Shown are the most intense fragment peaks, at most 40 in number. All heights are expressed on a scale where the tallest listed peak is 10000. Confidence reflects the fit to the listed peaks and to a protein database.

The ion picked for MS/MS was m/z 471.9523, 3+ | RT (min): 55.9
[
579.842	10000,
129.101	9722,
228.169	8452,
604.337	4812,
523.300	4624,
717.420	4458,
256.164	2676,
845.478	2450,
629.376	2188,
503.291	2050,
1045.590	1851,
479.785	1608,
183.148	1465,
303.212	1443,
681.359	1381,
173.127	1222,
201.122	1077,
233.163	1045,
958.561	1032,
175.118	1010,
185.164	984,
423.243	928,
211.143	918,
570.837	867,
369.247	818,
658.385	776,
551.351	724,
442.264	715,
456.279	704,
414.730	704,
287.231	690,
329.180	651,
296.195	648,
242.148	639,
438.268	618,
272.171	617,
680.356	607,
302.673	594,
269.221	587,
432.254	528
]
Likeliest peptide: (cam)-VVISLQLTAEKR (prob. 0.85)
Elemental formula: C62H112N18O19
Bond coverage: 11 of 11
From protein: Peroxiredoxin-6 (PRDX6, P30041)
Location: 163-174
Order not fixed by the main ion series: none
Ion assignments: a1 (129.101), int(IS-CO) (173.127), y1 (175.118), int(IS) (201.122), a2 (228.169), int(LQ) (242.148), b2 (256.164), y5 2+ (302.673), y2 (303.212), int(SLQ) (329.180), b3 (369.247), y7-NH3 2+ (414.730), y7 2+ (423.243), y3 (432.254), b4-H2O (438.268), int(ISLQ) (442.264), b4 (456.279), y8 2+ (479.785), y4 (503.291), y9 2+ (523.300), b5-H2O (551.351), y10-H2O 2+ (570.837), y10 2+ (579.842), y5 (604.337), y11 2+ (629.376), y6 (717.420), y7 (845.478), y8 (958.561), y9 (1045.590)

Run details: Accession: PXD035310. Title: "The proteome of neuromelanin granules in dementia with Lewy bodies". Sample organism: Homo sapiens. Protease: trypsin. The instrument in this experiment was Orbitrap Fusion Lumos; ions were fragmented by HCD.